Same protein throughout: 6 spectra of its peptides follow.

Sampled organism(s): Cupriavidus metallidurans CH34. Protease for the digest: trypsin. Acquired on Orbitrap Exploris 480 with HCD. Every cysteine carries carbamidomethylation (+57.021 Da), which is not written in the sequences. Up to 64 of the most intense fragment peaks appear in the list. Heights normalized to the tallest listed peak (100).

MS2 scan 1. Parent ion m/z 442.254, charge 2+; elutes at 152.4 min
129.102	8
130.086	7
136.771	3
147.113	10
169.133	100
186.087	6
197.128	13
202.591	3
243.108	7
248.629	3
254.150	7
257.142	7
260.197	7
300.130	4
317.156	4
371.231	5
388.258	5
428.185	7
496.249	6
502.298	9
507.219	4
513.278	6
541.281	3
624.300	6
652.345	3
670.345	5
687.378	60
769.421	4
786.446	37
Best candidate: PVGQNQLK (99%)
Assigned peaks:
| m/z | ion |
|---|---|
| 129.102 | y1-H2O |
| 130.086 | y1-NH3 |
| 147.113 | y1 |
| 169.133 | a2 |
| 186.087 | int GQ |
| 197.128 | b2 |
| 243.108 | int QN |
| 254.150 | b3 |
| 260.197 | y2 |
| 300.130 | int GQN |
| 371.231 | y3-NH3 |
| 388.258 | y3 |
| 496.249 | b5 |
| 502.298 | y4 |
| 670.345 | y6-NH3 |
| 687.378 | y6 |
| 769.421 | y7-NH3 |
| 786.446 | y7 |

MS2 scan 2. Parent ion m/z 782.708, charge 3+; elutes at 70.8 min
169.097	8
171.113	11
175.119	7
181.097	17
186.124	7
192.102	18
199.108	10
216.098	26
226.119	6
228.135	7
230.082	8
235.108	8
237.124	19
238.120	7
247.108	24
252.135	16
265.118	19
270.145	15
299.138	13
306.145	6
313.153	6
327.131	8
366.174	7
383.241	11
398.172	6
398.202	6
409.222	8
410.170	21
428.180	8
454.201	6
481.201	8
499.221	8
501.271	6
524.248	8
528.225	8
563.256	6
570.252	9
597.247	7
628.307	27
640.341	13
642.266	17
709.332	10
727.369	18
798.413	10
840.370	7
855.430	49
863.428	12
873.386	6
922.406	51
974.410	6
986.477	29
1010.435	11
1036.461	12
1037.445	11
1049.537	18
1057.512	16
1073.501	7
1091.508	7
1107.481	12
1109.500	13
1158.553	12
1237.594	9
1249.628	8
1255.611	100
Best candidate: YTYYAATTGVPTAMGASGAEHVK (99%)
Assigned peaks:
| m/z | ion |
|---|---|
| 171.113 | int PT-CO |
| 181.097 | int PT-H2O |
| 199.108 | int PT |
| 216.098 | int GAS |
| 235.108 | int YA |
| 237.124 | a2 |
| 247.108 | b2-H2O |
| 252.135 | int PTA-H2O |
| 265.118 | b2 |
| 270.145 | int PTA |
| 299.138 | int YY-CO |
| 306.145 | int YAA |
| 327.131 | int YY |
| 366.174 | int EHV |
| 383.241 | y3 |
| 398.172 | int YYA |
| 410.170 | b3-H2O |
| 428.180 | b3 |
| 499.221 | int TYYA |
| 628.307 | y13++ |
| 640.341 | y6 |
| 727.369 | y7 |
| 798.413 | y8 |
| 855.430 | y9 |
| 974.410 | b9-H2O |
| 986.477 | y10 |
| 1057.512 | y11 |
| 1073.501 | b10-H2O |
| 1091.508 | b10 |
| 1158.553 | y12 |
| 1237.594 | y13-H2O |
| 1255.611 | y13 |

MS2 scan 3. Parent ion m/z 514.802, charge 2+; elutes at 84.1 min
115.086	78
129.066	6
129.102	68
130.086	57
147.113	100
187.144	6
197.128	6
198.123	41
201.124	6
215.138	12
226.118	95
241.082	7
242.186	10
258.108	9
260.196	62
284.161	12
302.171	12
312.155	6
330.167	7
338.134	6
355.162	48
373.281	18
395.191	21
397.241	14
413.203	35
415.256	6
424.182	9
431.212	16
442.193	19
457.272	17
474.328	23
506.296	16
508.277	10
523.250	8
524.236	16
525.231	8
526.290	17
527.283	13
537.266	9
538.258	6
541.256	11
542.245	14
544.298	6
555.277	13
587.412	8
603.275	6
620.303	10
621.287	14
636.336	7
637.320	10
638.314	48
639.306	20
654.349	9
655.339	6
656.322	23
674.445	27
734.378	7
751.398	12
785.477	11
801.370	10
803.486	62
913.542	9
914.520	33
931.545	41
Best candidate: PQESLTILK (99%)
Assigned peaks:
| m/z | ion |
|---|---|
| 129.102 | y1-H2O |
| 130.086 | y1-NH3 |
| 147.113 | y1 |
| 187.144 | int LT-CO |
| 197.128 | int LT-H2O |
| 198.123 | a2 |
| 201.124 | int SL |
| 215.138 | int LT |
| 226.118 | b2 |
| 242.186 | y2-H2O |
| 258.108 | int QE |
| 260.196 | y2 |
| 284.161 | int SLT-H2O |
| 302.171 | int SLT |
| 312.155 | int ESL-H2O |
| 330.167 | int ESL |
| 338.134 | b3-NH3 |
| 355.162 | b3 |
| 373.281 | y3 |
| 415.256 | int SLTI |
| 424.182 | b4-H2O |
| 431.212 | int ESLT |
| 442.193 | b4 |
| 457.272 | y8-H2O++ |
| 474.328 | y4 |
| 527.283 | a5 |
| 537.266 | b5-H2O |
| 555.277 | b5 |
| 587.412 | y5 |
| 638.314 | b6-H2O |
| 656.322 | b6 |
| 674.445 | y6 |
| 751.398 | b7-H2O |
| 785.477 | y7-H2O |
| 803.486 | y7 |
| 913.542 | y8-H2O |
| 914.520 | y8-NH3 |
| 931.545 | y8 |

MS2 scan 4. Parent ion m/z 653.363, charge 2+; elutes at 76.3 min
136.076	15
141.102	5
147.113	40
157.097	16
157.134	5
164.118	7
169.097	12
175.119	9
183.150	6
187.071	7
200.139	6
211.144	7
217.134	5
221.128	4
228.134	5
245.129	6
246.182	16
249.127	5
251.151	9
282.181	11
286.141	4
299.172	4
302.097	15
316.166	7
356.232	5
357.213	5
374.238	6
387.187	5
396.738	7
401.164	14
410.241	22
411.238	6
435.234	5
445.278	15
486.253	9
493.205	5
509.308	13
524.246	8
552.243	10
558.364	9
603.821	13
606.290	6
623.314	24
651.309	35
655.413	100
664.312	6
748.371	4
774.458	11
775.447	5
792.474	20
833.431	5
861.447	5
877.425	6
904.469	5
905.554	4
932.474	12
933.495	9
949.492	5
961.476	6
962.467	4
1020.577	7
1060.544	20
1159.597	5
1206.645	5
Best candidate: VGEDLHPLAQVK (99%)
Assigned peaks:
| m/z | ion |
|---|---|
| 147.113 | y1 |
| 157.097 | b2 |
| 183.150 | int PL-CO |
| 187.071 | int GE |
| 200.139 | int QV-CO |
| 211.144 | int PL |
| 228.134 | int QV |
| 246.182 | y2 |
| 251.151 | int LH |
| 282.181 | int PLA |
| 286.141 | b3 |
| 299.172 | int AQV |
| 302.097 | int GED |
| 356.232 | y3-H2O |
| 357.213 | y3-NH3 |
| 374.238 | y3 |
| 396.738 | y7++ |
| 401.164 | b4 |
| 410.241 | int PLAQ |
| 445.278 | y4 |
| 509.308 | int PLAQV |
| 558.364 | y5 |
| 603.821 | y11++ |
| 623.314 | a6 |
| 651.309 | b6 |
| 655.413 | y6 |
| 748.371 | b7 |
| 775.447 | y7-NH3 |
| 792.474 | y7 |
| 861.447 | b8 |
| 905.554 | y8 |
| 932.474 | b9 |
| 1020.577 | y9 |
| 1060.544 | b10 |
| 1159.597 | b11 |
| 1206.645 | y11 |

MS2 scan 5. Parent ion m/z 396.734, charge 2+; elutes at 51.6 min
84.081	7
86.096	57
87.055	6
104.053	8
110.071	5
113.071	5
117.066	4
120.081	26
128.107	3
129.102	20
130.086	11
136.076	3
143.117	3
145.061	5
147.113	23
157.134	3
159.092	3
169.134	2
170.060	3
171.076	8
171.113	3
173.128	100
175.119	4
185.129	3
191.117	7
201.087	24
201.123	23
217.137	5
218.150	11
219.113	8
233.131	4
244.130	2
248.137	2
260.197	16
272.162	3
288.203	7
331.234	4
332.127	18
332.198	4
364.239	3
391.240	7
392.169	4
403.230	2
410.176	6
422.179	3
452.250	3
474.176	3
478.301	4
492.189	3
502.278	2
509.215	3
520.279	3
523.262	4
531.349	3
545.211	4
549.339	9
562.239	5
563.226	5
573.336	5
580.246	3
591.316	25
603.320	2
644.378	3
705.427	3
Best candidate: SGVAFLAK (99%)
Assigned peaks:
| m/z | ion |
|---|---|
| 84.081 | Imm-K-NH3 |
| 86.096 | Imm-L/I |
| 117.066 | a2 |
| 120.081 | Imm-F |
| 129.102 | y1-H2O |
| 130.086 | y1-NH3 |
| 145.061 | b2 |
| 147.113 | y1 |
| 201.123 | y2-NH3 |
| 218.150 | y2 |
| 244.130 | b3 |
| 331.234 | y3 |
| 332.198 | int AFL |
| 478.301 | y4 |
| 549.339 | y5 |
| 705.427 | y7 |

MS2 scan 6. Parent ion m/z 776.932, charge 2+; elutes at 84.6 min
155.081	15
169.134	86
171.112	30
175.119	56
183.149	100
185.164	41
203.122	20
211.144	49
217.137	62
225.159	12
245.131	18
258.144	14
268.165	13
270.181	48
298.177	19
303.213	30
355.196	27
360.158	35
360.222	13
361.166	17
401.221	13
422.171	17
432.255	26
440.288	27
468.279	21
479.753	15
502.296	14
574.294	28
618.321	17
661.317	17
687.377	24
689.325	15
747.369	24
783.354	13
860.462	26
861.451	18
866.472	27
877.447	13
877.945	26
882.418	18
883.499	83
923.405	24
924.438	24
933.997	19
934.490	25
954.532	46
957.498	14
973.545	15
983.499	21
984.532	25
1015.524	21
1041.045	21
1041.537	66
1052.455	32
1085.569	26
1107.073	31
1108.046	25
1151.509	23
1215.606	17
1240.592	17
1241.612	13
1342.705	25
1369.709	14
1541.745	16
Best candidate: PLSGLMAPVGQNQLK (99%)
Assigned peaks:
| m/z | ion |
|---|---|
| 183.149 | a2 |
| 211.144 | b2 |
| 258.144 | int LSG |
| 268.165 | int APV |
| 270.181 | a3 |
| 298.177 | b3 |
| 355.196 | b4 |
| 440.288 | a5 |
| 468.279 | b5 |
| 502.296 | y4 |
| 687.377 | y6 |
| 866.472 | b9 |
| 883.499 | y8 |
| 954.532 | y9 |
| 1085.569 | y10 |
| 1342.705 | y13 |

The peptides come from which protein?
ABC-type transporter, periplasmic component: HAAT family (Rmet_1862, Q1LM85).

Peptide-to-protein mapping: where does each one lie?
PLSGLMAPVGQNQLK (38-52), PVGQNQLK (45-52), PQESLTILK (83-91), VGEDLHPLAQVK (208-219), YTYYAATTGVPTAMGASGAEHVK (262-284), SGVAFLAK (320-327).

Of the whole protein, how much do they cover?
Out of 416 residues, 67; that is 16%.